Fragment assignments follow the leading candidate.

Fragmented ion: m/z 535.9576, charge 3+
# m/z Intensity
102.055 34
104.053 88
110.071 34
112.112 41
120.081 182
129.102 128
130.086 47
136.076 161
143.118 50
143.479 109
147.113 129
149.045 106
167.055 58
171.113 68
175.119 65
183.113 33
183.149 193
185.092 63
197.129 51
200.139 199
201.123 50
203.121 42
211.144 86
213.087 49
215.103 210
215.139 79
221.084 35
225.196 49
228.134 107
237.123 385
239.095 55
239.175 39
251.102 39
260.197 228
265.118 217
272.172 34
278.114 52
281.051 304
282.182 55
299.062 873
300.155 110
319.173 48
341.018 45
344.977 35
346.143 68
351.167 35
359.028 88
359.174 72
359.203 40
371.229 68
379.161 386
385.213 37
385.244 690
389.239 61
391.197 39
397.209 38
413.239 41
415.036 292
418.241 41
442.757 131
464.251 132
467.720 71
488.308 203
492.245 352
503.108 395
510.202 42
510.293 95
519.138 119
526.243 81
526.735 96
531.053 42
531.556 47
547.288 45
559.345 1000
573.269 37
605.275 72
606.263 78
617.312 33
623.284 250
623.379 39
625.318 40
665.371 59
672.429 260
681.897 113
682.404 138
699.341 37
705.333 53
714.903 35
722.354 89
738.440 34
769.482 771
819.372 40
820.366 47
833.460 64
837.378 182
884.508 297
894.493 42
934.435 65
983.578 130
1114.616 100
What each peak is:
m/z 147.113: y1 +K
m/z 260.197: y2 +I
m/z 389.239: y3 +E
m/z 488.308: y4 +V
m/z 559.345: y5 +A
m/z 672.429: y6 +I
m/z 769.482: y7 +P
m/z 385.244: y7^2
m/z 884.508: y8 +D
m/z 442.757: y8^2
m/z 983.578: y9 +V
m/z 1114.616: y10 +M
m/z 265.118: b2 +TY
m/z 379.161: b3 +N
m/z 492.245: b4 +I
m/z 623.284: b5 +M
m/z 722.354: b6 +V
m/z 837.378: b7 +D
m/z 934.435: b8 +P
m/z 129.102: y1-H2O
m/z 130.086: y1-NH3
m/z 371.229: y3-H2O
m/z 605.275: b5-H2O
m/z 606.263: b5-NH3
m/z 705.333: b6-NH3
m/z 819.372: b7-H2O
m/z 237.123: a2
m/z 351.167: a3
m/z 464.251: a4
m/z 143.118: AV-CO internal
m/z 171.113: AV internal
m/z 183.149: PI-CO internal
m/z 185.092: DP-CO internal
m/z 200.139: NI-CO internal
m/z 211.144: PI internal
m/z 213.087: DP internal
m/z 215.103: VD internal
m/z 228.134: NI internal
m/z 278.114: YN internal
m/z 282.182: PIA internal
m/z 300.155: AVE internal
m/z 346.143: MVD internal
m/z 359.174: NIM internal
m/z 391.197: YNI internal
m/z 397.209: DPIA internal
m/z 413.239: IAVE internal
m/z 510.293: PIAVE internal
m/z 623.379: PIAVEI internal
m/z 102.055: E immonium
m/z 104.053: M immonium
m/z 136.076: Y immonium
Call: TYNIMVDPIAVEIK, probability 99%
Mods: none
Formula: C73H120N16O22S
Theoretical neutral mass: 1604.8484 Da
Explained intensity: 65%
Bonds covered: 12 of 13
Protein: Chromosome condensation protein dpy-27 (dpy-27, P48996)

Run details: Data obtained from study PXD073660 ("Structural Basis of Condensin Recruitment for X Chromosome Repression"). This sample is of Caenorhabditis elegans origin. The study asks how the C. elegans dosage compensation condensin IDC is recruited to the X chromosomes and identifies SDC-3 as an adaptor binding the DPY-27 elbow. Purified recombinant condensin IDC subcomplexes and SDC-3 fragments were cross-linked with BS3 and analysed by cross-linking mass spectrometry to support cryo-EM structural modelling. Proteins were cut into peptides with trypsin. Data acquired on Orbitrap Ascend.